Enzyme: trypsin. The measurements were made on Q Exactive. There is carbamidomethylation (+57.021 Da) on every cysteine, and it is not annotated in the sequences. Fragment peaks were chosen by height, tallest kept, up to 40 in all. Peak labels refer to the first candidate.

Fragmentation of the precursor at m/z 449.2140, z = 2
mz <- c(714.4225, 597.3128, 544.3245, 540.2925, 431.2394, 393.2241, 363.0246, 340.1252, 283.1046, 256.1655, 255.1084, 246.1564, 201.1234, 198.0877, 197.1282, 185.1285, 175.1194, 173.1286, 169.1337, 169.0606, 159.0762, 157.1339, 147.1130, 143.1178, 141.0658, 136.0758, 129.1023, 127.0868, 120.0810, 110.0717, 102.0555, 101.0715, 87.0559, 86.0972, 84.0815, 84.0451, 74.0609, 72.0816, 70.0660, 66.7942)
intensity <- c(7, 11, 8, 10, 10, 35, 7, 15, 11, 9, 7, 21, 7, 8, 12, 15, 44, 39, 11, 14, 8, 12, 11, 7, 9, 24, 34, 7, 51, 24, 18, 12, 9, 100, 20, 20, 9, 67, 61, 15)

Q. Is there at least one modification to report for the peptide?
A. None to report.

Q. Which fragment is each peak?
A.
mz,ion
175.1194,y1
246.1564,y2
393.2241,y3
540.2925,y4
597.3128,y5
169.0606,b2-H2O
283.1046,b4-H2O
340.1252,b5-H2O
102.0555,a1
159.0762,a2
84.0451,E-H2O immonium
120.0810,F immonium

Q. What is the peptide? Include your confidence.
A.
1. EGGGGFFAR (0.99)

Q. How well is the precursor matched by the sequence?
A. Computed m/z 449.2143, giving -0.7 ppm error.

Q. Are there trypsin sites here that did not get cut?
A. No missed sites.

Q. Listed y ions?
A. y1, y2, y3, y4 and y5.

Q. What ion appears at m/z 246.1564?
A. It is y2 at m/z 246.1564: the last 2 residues (AR), charge 1+.